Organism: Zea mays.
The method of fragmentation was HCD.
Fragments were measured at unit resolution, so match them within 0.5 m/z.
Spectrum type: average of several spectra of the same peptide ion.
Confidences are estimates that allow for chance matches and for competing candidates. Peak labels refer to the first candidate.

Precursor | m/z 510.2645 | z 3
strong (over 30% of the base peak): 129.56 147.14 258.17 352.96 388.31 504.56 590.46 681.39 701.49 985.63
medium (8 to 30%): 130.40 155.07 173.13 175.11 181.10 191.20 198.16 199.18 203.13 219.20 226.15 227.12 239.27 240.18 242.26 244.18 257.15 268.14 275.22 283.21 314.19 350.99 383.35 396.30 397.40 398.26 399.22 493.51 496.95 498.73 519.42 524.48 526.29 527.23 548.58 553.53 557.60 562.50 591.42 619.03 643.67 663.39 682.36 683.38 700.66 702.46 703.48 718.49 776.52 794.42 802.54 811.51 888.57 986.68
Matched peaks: 147.14 y1+ +K, 275.22 y2+ +Q, 388.31 y3+ +L, 519.42 y4+ +M, 590.46 y5+ +A, 718.49 y6+ +Q, 888.57 y8+ +GL, 985.63 y9+ +P, 493.51 y9++, 557.60 y10++ +K, 643.67 y12++ +GD, 244.18 b2+ +QD, 811.51 b8+, 226.15 b2-H2O+, 283.21 b3-H2O+, 526.29 b5-H2O+, 496.95 b10-H2O++, 562.50 b11-H2O++, 619.03 b12-H2O++, 504.56 precursor-H2O+++, 591.42 y5+ isotope, 986.68 y9+ isotope
Peptide: QDGDKPGLQAMLQK (prob. 0.99)
Modifications: none
Formula: C64H109N19O22S
Share of listed intensity explained: 37%
Backbone bonds with an ion: 10 of 13
Residues whose order the peaks leave open: Q1-D2, G3-D4, G7-L8